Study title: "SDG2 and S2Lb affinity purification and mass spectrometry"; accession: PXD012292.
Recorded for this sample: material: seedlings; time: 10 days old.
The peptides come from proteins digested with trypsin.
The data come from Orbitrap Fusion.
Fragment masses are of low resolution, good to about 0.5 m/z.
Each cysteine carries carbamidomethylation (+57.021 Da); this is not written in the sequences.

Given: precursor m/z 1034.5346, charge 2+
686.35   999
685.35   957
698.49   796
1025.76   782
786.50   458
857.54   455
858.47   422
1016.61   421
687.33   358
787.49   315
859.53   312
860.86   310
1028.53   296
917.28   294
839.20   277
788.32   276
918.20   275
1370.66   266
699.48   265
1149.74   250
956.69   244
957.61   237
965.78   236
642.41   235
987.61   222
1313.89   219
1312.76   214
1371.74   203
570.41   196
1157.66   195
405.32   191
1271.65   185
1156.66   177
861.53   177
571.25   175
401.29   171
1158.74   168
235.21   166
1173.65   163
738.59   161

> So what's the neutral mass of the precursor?
Take the m/z, subtract 1.00728, multiply what remains by 2, and you get 2067.055 Da.

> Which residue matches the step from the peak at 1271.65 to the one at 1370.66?
With a residue mass of 99.07, valine (V) matches the gap of 99.01.

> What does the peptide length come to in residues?
It has 18 residues.

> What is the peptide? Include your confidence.
SFIGMGYYNTHVPTVILR
P(correct): 0.99

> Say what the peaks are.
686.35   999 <unassigned>
685.35   957 <unassigned>
698.49   796 <y6>
1025.76   782 <parent-H2O++>
786.50   458 <unassigned>
857.54   455 <unassigned>
858.47   422 <unassigned>
1016.61   421 <unassigned>
687.33   358 <unassigned>
787.49   315 <unassigned>
859.53   312 <unassigned>
860.86   310 <y15++>
1028.53   296 <unassigned>
917.28   294 <unassigned>
839.20   277 <unassigned>
788.32   276 <unassigned>
918.20   275 <unassigned>
1370.66   266 <b12>
699.48   265 <y6 M+1>
1149.74   250 <y10>
956.69   244 <unassigned>
957.61   237 <unassigned>
965.78   236 <unassigned>
642.41   235 <unassigned>
987.61   222 <unassigned>
1313.89   219 <y11 M+1>
1312.76   214 <y11>
1371.74   203 <b12 M+1>
570.41   196 <unassigned>
1157.66   195 <unassigned>
405.32   191 <b4>
1271.65   185 <b11>
1156.66   177 <unassigned>
861.53   177 <unassigned>
571.25   175 <unassigned>
401.29   171 <y3>
1158.74   168 <unassigned>
235.21   166 <b2>
1173.65   163 <unassigned>
738.59   161 <y12++ or b7-H2O>

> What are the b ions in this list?
b2, b4, b11 and b12.

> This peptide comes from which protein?
Glycine dehydrogenase (decarboxylating) 1, mitochondrial (GLDP1, Q94B78), residues 150 to 167 (other genes whose proteins hold it: 1).